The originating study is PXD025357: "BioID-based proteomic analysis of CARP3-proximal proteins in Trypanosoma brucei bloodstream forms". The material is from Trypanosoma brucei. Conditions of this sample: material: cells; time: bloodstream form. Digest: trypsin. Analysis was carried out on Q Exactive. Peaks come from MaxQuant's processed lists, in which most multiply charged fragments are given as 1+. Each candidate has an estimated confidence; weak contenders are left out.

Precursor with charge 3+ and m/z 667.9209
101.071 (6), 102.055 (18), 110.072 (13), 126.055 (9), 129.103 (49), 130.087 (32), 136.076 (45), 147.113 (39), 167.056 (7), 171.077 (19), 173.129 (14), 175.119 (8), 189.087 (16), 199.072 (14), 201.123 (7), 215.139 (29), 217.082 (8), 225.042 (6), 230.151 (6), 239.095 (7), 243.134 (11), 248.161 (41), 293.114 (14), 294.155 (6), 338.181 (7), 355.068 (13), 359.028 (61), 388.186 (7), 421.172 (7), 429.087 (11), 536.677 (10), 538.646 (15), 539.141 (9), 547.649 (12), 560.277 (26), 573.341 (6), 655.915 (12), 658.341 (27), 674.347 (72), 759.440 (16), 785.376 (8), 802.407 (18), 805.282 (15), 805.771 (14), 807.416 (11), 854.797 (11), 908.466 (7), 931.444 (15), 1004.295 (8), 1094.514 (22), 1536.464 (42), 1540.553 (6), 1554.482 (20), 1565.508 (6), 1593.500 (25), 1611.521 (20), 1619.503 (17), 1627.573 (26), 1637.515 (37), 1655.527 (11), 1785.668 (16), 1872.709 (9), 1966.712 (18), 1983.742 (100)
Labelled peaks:
| m/z | ion |
|---|---|
| 147.11 | y1 |
| 248.16 | y2 |
| 807.42 | y8 |
| 908.47 | y9 |
| 1540.55 | y14 |
| 1785.67 | y17 |
| 1872.71 | y18 |
| 217.08 | b2 |
| 1554.48 | b15 |
| 1655.53 | b16 |
| 129.10 | y1-H2O |
| 130.09 | y1-NH3 |
| 230.15 | y2-H2O |
| 199.07 | b2-H2O |
| 1536.46 | b15-H2O |
| 1637.52 | b16-H2O |
| 102.06 | a1 |
| 189.09 | a2 |
Assignment: ESGTSGC[Carbamidomethyl]MMDTSGTNTVTK with a calcium ion in place of two protons (+37.947 Da); the site is not settled
Estimated confidence: 0.90
Protein match: Variant surface glycoprotein MITAT 1.2 (P26332); Protein's organism: Trypanosoma brucei